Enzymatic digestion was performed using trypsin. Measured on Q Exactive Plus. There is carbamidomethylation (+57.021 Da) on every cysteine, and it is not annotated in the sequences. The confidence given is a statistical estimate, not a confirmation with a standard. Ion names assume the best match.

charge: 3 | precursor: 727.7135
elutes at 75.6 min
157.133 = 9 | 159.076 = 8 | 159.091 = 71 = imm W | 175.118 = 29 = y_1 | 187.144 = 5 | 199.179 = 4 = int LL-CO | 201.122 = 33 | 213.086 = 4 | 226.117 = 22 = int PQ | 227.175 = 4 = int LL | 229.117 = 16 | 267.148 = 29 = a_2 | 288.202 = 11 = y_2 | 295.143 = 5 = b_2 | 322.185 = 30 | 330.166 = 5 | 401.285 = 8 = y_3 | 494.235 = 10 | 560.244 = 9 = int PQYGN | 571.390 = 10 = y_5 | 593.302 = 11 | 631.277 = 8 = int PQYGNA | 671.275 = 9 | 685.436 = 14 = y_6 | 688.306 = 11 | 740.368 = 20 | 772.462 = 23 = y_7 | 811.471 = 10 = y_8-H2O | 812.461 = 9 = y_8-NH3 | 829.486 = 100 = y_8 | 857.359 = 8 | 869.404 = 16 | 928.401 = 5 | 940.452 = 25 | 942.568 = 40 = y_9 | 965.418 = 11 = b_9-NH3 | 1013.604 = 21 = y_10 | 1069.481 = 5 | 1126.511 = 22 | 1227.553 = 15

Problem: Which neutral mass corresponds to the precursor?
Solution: 2180.119 Da, which is the difference m/z − 1.00728 multiplied by 3.

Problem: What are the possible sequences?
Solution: FFPQYGNAGWALGSNGLLLR
Assignment confidence: confident, 99%

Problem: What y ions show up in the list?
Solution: y1, y2, y3, y5, y6, y7, y8, y9 and y10.

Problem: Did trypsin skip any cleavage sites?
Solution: None present.

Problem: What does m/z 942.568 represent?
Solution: The signal at m/z 942.568 is annotated y_9: the last 9 residues (LGSNGLLLR), charge 1+.

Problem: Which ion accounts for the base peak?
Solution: m/z 829.486 represents y_8, namely the last 8 residues (GSNGLLLR), charge 1+.